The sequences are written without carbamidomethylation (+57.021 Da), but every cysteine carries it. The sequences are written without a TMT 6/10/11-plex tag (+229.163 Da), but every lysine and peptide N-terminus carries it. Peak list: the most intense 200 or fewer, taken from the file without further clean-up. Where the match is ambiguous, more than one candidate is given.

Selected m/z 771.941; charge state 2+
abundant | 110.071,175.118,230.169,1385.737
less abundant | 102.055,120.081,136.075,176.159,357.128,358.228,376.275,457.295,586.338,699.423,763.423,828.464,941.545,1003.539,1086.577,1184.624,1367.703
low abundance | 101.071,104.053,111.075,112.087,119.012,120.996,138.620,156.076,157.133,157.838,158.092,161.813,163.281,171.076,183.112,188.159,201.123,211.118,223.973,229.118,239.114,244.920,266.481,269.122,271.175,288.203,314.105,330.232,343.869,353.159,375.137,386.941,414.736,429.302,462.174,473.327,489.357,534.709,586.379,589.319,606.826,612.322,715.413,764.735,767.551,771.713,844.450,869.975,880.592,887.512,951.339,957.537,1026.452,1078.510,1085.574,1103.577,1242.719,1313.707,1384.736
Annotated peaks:
y1: 175.12
y2: 288.20
y6: 715.41
y7: 844.45
y8: 957.54
y9: 1086.58
b1: 358.23
b2: 457.30
b3: 586.34
b4: 699.42
b5: 828.46
b6: 941.55
b8: 1184.62
y1-NH3: 158.09
y2-NH3: 271.18
a1: 330.23
a2: 429.30
precursor-NH3++: 763.42
Imm-Q: 101.07
Imm-E: 102.06
Imm-R-NH3: 112.09
tag ion: 230.17
Possible sequences:
- QVEIEIQDAIR (very high)
Intensity explained: 42%
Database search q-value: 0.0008

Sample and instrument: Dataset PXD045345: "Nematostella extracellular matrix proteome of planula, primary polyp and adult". The sample was prepared from Nematostella vectensis. Sample conditions: material: decellularized mesoglea (extracellular matrix). Protease used: trypsin. Instrument: Q Exactive.